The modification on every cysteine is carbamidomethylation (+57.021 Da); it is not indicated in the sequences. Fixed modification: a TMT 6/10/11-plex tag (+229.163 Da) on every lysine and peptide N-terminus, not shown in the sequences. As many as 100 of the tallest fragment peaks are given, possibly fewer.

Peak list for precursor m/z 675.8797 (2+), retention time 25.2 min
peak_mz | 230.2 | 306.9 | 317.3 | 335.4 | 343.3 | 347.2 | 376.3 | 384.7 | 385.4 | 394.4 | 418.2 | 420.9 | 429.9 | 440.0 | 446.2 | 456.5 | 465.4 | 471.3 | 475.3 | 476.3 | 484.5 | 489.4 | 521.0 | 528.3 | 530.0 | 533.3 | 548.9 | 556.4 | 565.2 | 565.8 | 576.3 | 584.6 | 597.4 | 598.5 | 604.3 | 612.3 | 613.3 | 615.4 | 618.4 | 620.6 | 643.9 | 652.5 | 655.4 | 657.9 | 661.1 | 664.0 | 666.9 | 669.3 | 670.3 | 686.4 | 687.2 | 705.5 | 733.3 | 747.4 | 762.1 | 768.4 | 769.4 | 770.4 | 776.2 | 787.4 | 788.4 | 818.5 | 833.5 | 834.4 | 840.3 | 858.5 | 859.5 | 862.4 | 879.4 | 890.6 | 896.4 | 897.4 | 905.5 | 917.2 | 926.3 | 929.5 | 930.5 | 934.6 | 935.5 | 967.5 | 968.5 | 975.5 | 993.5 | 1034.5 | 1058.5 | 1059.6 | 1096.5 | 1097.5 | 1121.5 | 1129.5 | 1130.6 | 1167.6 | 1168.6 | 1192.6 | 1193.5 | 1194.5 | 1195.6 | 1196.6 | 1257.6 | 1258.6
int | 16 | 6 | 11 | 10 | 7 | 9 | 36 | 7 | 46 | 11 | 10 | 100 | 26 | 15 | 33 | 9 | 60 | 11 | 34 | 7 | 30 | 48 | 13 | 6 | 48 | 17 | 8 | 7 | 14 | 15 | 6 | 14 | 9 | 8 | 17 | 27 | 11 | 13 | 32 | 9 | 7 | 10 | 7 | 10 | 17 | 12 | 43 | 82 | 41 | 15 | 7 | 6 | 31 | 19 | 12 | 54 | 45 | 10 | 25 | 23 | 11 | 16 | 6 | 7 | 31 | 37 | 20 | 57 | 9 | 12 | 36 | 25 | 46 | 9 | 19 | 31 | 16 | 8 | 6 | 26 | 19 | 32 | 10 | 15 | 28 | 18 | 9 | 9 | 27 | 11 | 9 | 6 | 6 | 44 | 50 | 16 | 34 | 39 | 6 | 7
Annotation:
376.3	y1
489.4	y2
618.4	y3
747.4	y4
818.5	y5
905.5	y6
1034.5	y7
317.3	b1
446.2	b2
533.3	b3
604.3	b4
733.3	b5
862.4	b6
975.5	b7
471.3	y2-H2O
418.2	a2
576.3	a4
834.4	a6
666.9	prec-H2O++
Peptide matches:
1) SESAEELK (99%)
Modified residues: only the fixed ones
Molecular formula: C52[13C]8H101N11[15N]2O21
Precursor error: +0.3 ppm
Matched intensity: 23%
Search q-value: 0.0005
Source protein: Apolipoprotein L2 (APOL2, Q9BQE5)
Residues: 304-311
Organism: Homo sapiens
Measured neutral mass: 1349.745 Da

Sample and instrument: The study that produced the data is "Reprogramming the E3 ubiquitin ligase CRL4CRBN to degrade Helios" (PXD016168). The material is from Homo sapiens. The sample: run type: fraction series; strain: Jurkat; material: cells; health: T-cell acute lymphoblastic leukemia cell line; time: 4 hours; tmt channels: vehicle (DMSO) x3, ALV1 1 µM, ALV2 1 µM; fraction: 2. Digested with trypsin. Spectra were acquired by CID fragmentation; the instrument was Orbitrap Fusion Lumos. Expect fragment mass errors of up to 0.5 m/z.